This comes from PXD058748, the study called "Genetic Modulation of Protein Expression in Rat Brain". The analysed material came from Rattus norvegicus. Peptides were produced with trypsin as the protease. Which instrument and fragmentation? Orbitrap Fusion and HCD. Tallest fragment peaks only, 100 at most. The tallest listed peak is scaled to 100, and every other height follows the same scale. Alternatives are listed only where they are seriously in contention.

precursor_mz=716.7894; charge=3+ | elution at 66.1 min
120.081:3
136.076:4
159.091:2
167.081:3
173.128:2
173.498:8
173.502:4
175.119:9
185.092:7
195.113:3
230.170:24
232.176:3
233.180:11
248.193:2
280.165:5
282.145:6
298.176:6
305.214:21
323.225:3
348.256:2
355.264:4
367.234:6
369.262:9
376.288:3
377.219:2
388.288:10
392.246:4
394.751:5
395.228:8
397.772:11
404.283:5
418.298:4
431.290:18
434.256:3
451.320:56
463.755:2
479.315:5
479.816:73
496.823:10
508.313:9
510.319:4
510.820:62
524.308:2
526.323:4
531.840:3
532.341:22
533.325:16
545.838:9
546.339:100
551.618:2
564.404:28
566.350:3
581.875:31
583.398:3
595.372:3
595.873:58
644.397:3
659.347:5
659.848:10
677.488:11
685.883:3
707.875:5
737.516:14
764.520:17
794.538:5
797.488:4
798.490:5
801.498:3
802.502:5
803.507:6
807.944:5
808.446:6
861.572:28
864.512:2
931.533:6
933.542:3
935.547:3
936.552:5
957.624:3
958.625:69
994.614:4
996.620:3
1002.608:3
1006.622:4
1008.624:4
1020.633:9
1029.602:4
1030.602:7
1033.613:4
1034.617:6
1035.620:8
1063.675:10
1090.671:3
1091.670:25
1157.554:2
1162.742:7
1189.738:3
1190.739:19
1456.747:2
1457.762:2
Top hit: (tmtpro)-K(tmtpro)GPEAVPPSLLK(tmtpro) (99%)
Modifications: a TMTpro tag on the N-terminus, a TMTpro tag on K1 and a TMTpro tag on K12 | Chemical formula: C81[13C]21H173N17[15N]6O25 | Monoisotopic mass: 2147.3500 Da | Precursor mass error: -1.7 ppm | Share of listed intensity explained: 65% | Source protein: Focadhesin (Focad, F1LU27) | Protein positions: 1374-1385 | Taxon: Rattus norvegicus
Annotated peaks: int(PS-H2O) at 167.08, int(PS) at 185.09, int(PP) at 195.11, int(PSL-H2O) at 280.17, int(PPS) at 282.15, int(PSL) at 298.18, intact tag at 305.21, b1 2+ at 369.26, int(PPSL) at 395.23, b2 2+ at 397.77, y5 2+ at 431.29, y1 at 451.32, y6 2+ at 479.82, int(PPSLL) at 508.31, b4 2+ at 510.82, b5 2+ at 546.34, y2 at 564.40, b6 2+ at 595.87, b7 2+ at 644.40, y3 at 677.49, b1 at 737.52, y4 at 764.52, b2 at 794.54, y5 at 861.57, y6 at 958.63, b4 at 1020.63, a5 at 1063.68, b5 at 1091.67, a6 at 1162.74, b6 at 1190.74